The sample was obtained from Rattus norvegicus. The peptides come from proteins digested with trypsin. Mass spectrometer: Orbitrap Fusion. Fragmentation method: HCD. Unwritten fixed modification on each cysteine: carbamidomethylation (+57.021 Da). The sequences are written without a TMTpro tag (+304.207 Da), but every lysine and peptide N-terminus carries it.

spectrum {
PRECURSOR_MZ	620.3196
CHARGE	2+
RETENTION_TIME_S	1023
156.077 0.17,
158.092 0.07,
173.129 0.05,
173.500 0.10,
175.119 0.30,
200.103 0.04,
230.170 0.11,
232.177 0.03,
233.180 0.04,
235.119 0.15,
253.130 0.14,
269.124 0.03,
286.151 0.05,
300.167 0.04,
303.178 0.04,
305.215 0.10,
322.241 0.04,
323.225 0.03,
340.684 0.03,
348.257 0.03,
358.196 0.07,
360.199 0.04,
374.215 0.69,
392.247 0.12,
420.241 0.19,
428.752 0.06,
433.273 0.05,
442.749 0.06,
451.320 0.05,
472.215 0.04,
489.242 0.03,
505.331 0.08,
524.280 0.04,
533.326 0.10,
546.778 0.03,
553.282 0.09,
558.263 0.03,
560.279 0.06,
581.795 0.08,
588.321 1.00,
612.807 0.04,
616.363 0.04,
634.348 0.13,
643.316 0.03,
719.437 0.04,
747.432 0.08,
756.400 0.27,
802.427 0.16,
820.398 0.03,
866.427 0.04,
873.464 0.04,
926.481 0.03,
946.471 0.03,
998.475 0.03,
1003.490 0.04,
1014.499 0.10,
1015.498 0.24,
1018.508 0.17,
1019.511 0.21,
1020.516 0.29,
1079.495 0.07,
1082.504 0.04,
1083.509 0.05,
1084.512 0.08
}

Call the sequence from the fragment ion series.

The neutral mass is 1238.625 Da for the 2+ precursor at m/z 620.3196.

From a start of water plus a proton (19.018), the y ions read from the C-terminal end:
y1 175.119: +156.101 = R
y2 303.178: +128.059 = Q
y3 374.215: +71.037 = A
y4 489.242: +115.027 = D
y5 560.279: +71.037 = A
y7 820.398: +260.119 = a gap that could be L/I + M(+15.99), or P + Y
Delta mass, final y ion to intact peptide (MH+): 419.23 = D with the terminal +304.21

The b ions, taken from the N-terminus, build up from a proton (1.007):
b1 420.241: +419.234 = D with the terminal +304.21
b2 533.326: +113.085 = L/I
b 866.427: +333.101 = a gap that could be M(+15.99) + W
Between the last b ion and the whole peptide (MH+ - H2O): 355.19 = residues not identified by this step

The complement of y 560.279 lies 147.03 from b 533.326: M(+15.99)

The matching peptide is DLM[Oxidation]ADAQR; 1238.625 Da is its calculated mass. The masses do not tell L from I, so that choice is not read from the ladders.

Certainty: firm, 99%
Marked peaks:
158.092	y1-NH3
175.119	y1
286.151	y2-NH3
303.178	y2
305.215	tag ion
374.215	y3
392.247	a1
420.241	b1
472.215	y4-NH3
489.242	y4
505.331	a2
533.326	b2
560.279	y5
588.321	p-CH4SO^2
616.363	b3-CH4SO
643.316	y6-CH4SO
756.400	y7-CH4SO
802.427	b5-CH4SO
820.398	y7
866.427	b5
873.464	b6-CH4SO